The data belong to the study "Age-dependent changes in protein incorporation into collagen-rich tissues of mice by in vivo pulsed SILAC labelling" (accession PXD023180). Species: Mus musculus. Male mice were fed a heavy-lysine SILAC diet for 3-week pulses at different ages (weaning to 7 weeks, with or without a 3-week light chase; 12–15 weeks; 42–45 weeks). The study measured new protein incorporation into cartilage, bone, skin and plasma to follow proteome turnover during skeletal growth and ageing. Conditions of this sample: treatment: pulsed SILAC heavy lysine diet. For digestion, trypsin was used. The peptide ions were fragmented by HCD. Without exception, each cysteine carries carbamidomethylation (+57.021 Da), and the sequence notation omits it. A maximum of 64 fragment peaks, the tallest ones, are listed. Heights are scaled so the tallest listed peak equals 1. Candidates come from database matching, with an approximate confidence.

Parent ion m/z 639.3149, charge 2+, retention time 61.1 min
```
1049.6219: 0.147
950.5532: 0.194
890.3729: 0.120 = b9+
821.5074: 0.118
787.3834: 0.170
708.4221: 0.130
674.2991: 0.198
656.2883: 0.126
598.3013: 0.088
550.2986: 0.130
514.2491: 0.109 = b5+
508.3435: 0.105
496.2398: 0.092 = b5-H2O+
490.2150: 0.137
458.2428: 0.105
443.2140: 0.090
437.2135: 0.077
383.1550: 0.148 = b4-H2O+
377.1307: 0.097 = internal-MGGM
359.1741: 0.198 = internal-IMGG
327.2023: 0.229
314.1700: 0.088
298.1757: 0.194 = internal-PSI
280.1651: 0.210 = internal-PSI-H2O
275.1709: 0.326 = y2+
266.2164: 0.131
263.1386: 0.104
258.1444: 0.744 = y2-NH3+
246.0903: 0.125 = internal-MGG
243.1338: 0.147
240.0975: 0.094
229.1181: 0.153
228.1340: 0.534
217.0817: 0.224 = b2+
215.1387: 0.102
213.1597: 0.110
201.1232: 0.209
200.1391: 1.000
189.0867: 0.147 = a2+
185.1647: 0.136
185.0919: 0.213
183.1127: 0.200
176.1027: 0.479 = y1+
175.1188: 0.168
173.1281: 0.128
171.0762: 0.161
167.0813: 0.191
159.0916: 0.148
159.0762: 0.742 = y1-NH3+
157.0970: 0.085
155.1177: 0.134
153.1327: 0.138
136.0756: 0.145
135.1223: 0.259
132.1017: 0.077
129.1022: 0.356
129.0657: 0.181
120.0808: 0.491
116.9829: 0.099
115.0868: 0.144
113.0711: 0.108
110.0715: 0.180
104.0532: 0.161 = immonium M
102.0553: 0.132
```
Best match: TDPSIMGGMIVR[Deamidated] [40%]; else other [60%]
Observed mass: 1276.615 Da